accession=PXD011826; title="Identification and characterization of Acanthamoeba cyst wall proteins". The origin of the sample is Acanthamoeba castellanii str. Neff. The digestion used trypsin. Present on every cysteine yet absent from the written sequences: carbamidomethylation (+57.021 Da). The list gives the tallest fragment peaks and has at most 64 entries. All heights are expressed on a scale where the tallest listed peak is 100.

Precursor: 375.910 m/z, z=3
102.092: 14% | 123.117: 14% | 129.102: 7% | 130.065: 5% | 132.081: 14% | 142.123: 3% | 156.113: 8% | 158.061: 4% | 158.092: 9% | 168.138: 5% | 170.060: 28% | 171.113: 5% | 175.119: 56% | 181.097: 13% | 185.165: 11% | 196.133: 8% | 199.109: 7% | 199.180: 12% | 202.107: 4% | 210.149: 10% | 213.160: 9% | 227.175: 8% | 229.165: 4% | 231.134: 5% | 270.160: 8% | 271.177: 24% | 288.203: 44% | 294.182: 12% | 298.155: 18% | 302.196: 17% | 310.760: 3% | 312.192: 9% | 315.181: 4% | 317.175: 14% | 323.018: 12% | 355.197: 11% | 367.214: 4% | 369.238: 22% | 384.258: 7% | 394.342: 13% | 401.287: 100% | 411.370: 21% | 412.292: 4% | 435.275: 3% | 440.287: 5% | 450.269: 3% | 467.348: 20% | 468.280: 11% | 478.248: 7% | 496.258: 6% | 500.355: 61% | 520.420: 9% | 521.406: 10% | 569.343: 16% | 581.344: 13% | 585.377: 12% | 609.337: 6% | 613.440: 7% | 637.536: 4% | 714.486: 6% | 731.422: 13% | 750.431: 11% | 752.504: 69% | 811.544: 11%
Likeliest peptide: WKPTLVLLR (very strong, 99%)
Modifications: none
Formula: C55H92N14O11
Monoisotopic mass: 1124.7070 Da
Matched intensity: 42%
Backbone bonds with an ion: 7 of 8
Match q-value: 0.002
Protein's organism: Acanthamoeba castellanii
Annotation:
m/z 158.092: b2++
m/z 175.119: y1+
m/z 271.177: y2-NH3+
m/z 288.203: y2+
m/z 294.182: internal PTL-H2O
m/z 298.155: b2-NH3+
m/z 312.192: internal PTL
m/z 315.181: b2+
m/z 384.258: y3-NH3+
m/z 401.287: y3+
m/z 440.287: internal KPTL
m/z 496.258: b4-NH3+
m/z 500.355: y4+
m/z 609.337: b5-NH3+
m/z 613.440: y5+
m/z 714.486: y6+
m/z 811.544: y7+